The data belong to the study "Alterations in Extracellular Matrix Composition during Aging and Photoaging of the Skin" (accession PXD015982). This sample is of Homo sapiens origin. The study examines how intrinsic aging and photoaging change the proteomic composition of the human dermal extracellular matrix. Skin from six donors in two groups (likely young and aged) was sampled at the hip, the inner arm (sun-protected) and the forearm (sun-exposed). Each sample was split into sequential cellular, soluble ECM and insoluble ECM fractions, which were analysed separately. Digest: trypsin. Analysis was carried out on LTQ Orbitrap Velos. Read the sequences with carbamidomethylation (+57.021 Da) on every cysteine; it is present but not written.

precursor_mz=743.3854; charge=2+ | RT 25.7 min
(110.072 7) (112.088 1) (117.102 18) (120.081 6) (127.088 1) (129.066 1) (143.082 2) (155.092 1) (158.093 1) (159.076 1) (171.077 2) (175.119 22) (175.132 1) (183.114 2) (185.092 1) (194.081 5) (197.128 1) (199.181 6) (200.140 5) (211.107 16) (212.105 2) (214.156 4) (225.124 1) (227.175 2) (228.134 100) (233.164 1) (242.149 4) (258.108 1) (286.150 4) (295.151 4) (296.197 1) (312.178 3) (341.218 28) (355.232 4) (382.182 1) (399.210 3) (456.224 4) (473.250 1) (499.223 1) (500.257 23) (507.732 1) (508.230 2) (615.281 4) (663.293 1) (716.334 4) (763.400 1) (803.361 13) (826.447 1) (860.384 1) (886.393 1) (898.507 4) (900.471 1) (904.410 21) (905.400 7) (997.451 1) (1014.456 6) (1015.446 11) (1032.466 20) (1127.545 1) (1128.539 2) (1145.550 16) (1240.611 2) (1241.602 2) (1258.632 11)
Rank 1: VQIIQTSTN[+0.9840]TSHR
Confidence: high, 99%
Competing matches: none close
Modified residues: deamidation on N9
Formula: C61H104N20O23
Monoisotopic mass: 1484.7583 Da
Error: -1.4 ppm
Share of listed intensity explained: 82%
Bonds covered: 11 of 12
Protein: Keratin, type II cytoskeletal 1b (KRT77, Q7Z794)
Protein positions: 562-574
Species: Homo sapiens
Residues the ladder does not order: V1-Q2
Fragment annotation:
ion	m/z
immonium H	110.072
immonium R-NH3	112.088
y1-NH3	158.093
y1	175.119
internal II-CO	199.181
a2	200.140
b2-NH3	211.107
internal QI-CO	214.156
internal II	227.175
b2	228.134
internal QI	242.149
y2-NH3	295.151
y2	312.178
b3	341.218
internal QII	355.232
y3-NH3	382.182
y3	399.210
y4	500.257
y9-H2O++	507.732
y9-NH3++	508.230
y5	615.281
y6	716.334
y7	803.361
y8-H2O	886.393
y8	904.410
y9-H2O	1014.456
y9-NH3	1015.446
y9	1032.466
y10-H2O	1127.545
y10-NH3	1128.539
y10	1145.550
y11-H2O	1240.611
y11-NH3	1241.602
y11	1258.632